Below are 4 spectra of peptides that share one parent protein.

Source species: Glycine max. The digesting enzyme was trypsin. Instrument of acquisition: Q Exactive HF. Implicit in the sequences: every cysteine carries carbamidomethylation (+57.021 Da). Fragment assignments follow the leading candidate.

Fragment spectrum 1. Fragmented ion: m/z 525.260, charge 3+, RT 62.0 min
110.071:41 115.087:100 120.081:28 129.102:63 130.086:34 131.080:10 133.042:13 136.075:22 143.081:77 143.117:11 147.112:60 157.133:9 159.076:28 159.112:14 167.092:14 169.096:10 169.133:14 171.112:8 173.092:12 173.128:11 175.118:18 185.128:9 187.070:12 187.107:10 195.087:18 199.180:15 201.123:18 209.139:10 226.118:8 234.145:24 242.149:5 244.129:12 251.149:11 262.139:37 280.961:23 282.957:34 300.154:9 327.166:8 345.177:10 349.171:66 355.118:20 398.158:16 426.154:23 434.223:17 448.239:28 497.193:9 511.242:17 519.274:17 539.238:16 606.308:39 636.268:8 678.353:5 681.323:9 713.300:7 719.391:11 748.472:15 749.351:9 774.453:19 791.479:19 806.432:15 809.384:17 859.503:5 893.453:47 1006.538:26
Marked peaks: y1 (147.112), y2 (262.139), y3 (349.171), y4 (448.239), y5 (519.274), y6 (606.308), y7 (719.391), y9 (893.453), y10 (1006.538), b2 (143.081), y1-H2O (129.102), y1-NH3 (130.086), y2-H2O (244.129), a2 (115.087), internal SA-CO (131.080), internal AV-CO (143.117), internal SA (159.076), internal VS-CO (159.112), internal GH-CO (167.092), internal VS-H2O (169.096), internal AV (171.112), internal LS-CO (173.128), internal VS (187.107), internal GH (195.087), internal LS (201.123), internal HL (251.149), internal SAVS (345.177), internal CGH (355.118), internal ACGH (426.154), imm H (110.071), imm C(cam) (133.042)
Candidates: {"AAACGHLSSLSAVSDK": 0.99}

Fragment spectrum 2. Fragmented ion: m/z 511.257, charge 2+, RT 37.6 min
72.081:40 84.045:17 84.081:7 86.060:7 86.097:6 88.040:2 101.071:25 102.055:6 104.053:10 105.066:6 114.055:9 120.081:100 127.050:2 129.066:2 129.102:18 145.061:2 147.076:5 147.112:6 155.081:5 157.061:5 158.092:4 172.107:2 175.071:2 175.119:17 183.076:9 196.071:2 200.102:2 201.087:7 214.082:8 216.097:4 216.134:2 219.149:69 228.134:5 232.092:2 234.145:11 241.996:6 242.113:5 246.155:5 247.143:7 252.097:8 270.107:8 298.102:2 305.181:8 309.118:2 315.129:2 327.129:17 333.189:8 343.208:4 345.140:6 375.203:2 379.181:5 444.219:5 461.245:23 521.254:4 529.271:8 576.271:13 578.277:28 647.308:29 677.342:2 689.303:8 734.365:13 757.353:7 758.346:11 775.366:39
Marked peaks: y1 (175.119), y2 (246.155), y3 (333.189), y4 (461.245), y5 (576.271), y6 (647.308), y7 (775.366), b2 (247.143), b3 (375.203), y1-NH3 (158.092), y4-NH3 (444.219), y7-H2O (757.353), y7-H2O++ (379.181), b7-H2O (758.346), a2 (219.149), internal QA-CO (172.107), internal QA (200.102), internal QS (216.097), internal VQ (228.134), internal QAD (315.129), imm V (72.081), imm Q-NH3 (84.045), imm D (88.040), imm Q (101.071), imm F (120.081)
Candidates: {"FVQADQSAR": 0.99}

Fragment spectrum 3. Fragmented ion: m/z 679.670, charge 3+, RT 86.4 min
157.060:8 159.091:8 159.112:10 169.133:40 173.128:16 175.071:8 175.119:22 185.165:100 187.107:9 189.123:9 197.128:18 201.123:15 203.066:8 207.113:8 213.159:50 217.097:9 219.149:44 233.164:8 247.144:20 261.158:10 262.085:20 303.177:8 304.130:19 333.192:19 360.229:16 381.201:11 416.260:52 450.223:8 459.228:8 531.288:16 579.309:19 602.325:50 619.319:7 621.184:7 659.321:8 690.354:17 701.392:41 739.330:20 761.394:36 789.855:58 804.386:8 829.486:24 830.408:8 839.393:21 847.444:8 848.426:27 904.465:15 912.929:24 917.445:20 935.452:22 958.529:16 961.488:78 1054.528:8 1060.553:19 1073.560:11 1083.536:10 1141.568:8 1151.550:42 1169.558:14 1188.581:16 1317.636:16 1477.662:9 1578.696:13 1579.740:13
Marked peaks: y1 (175.119), y2 (303.177), y3 (416.260), y4 (531.288), y5 (602.325), y6 (701.392), y7 (829.486), y8 (958.529), y9 (1073.560), y10 (1188.581), y11 (1317.636), y11++ (659.321), y12 (1477.662), y12++ (739.330), y13 (1578.696), y13++ (789.855), y14++ (839.393), y15++ (912.929), b2 (213.159), b3 (360.229), a2 (185.165), internal VT-CO (173.128), internal VT (201.123), internal FV-CO (219.149), internal IF-CO (233.164), internal FV (247.144), internal IF (261.158), internal TC (262.085)
Candidates: {"VIFVTCEDDEKVADIQR": 0.99}
Further peaks fit a co-eluting peptide: RFVESAASSFSVA [z=2] - y2 (189.123), b5 (619.319), b6 (690.354), b7 (761.394), b8 (848.426), b9 (935.452), b11 (1169.558)

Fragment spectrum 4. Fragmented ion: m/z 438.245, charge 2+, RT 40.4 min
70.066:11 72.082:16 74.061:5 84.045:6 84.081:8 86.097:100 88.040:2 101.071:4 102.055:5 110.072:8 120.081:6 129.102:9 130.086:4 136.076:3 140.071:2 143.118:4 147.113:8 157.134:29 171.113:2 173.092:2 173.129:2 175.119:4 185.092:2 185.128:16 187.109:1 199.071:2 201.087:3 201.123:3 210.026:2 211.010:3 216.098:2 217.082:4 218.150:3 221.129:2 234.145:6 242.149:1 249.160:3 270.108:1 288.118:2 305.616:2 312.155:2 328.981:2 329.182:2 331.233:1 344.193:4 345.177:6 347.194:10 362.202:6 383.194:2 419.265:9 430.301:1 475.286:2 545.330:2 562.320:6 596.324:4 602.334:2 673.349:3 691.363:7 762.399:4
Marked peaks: y1 (147.113), y2 (234.145), y3 (362.202), y4 (475.286), y5 (562.320), y6 (691.363), y7 (762.399), b2 (185.128), y1-H2O (129.102), y1-NH3 (130.086), y3-H2O (344.193), y3-NH3 (345.177), y6-H2O (673.349), b4-H2O (383.194), a2 (157.134), internal AE-CO (173.092), internal SI-CO (173.129), internal ES-H2O (199.071), internal AE (201.087), internal SI (201.123), internal QS (216.098), internal ES (217.082), internal IQ (242.149), internal AES-H2O (270.108), internal AES (288.118), internal SIQ (329.182), imm E-H2O (84.045), imm K-NH3 (84.081), imm L/I (86.097), imm Q (101.071), imm E (102.055)
Candidates: {"LAESIQSK": 0.99}

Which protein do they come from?
CBM20 domain-containing protein (GLYMA_10G298000, A0A0R0I7Q2).

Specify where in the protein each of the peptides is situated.
FVQADQSAR (253-261), LAESIQSK (546-553), VIFVTCEDDEKVADIQR (760-776), AAACGHLSSLSAVSDK (841-856).

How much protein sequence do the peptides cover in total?
4% (50 of 1157 residues).